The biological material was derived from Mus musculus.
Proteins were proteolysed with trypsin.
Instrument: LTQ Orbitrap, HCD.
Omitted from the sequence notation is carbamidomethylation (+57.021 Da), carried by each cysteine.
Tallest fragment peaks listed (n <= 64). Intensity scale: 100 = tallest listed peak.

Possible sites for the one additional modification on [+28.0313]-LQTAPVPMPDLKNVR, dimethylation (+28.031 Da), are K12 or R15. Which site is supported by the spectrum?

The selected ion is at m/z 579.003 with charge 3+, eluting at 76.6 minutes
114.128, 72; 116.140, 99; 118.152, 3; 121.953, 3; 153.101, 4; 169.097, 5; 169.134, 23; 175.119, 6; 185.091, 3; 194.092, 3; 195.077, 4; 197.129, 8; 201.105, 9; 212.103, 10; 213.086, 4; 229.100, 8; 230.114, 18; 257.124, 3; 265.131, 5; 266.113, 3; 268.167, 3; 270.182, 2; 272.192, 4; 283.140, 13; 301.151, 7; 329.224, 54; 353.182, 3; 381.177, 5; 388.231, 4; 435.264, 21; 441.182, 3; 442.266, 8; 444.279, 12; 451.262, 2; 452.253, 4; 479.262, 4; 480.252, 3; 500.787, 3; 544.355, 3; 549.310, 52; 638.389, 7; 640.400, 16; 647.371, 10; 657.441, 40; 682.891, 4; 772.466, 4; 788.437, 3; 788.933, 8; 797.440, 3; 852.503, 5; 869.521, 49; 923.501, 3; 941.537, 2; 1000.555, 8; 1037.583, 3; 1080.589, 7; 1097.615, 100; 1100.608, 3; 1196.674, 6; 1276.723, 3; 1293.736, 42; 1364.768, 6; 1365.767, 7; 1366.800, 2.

Supporting ion data: y1 at 175.119 and y3 at 388.231. Fit: K12, not R15. K12 carries the modification: [+28.0313]-LQTAPVPMPDLK[+28.0313]NVR.

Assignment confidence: fairly confident, 90%
Explained peaks:
m/z 1097.615: y9
m/z 114.128: a1
m/z 329.224: y5²⁺
m/z 549.310: y9²⁺
m/z 869.521: y7
m/z 1293.736: y11
m/z 657.441: y5
m/z 169.134: int PV-CO
m/z 435.264: y7²⁺
m/z 230.114: int QT
m/z 283.140: int QTA-H2O
m/z 647.371: y11²⁺
m/z 212.103: int QT-H2O
m/z 201.105: int PM-CO
m/z 1000.555: y8
m/z 442.266: b4
m/z 197.129: int PV
m/z 788.933: y14-NH3²⁺
m/z 229.100: int PM
m/z 301.151: int QTA
m/z 1365.767: y12 13C
m/z 638.389: b6
m/z 1080.589: y9-NH3
m/z 1196.674: y10
m/z 1364.768: y12
m/z 175.119: y1
m/z 169.097: int AP
m/z 852.503: y7-NH3
m/z 213.086: int PD
m/z 772.466: y6
m/z 682.891: y12²⁺
m/z 388.231: y3
m/z 441.182: int PMPD
m/z 788.437: y14-H2O²⁺
m/z 500.787: y8²⁺
m/z 797.440: y14²⁺
m/z 185.091: int PD-CO
m/z 1276.723: y11-NH3
m/z 268.167: int APV
m/z 544.355: y4
m/z 270.182: b2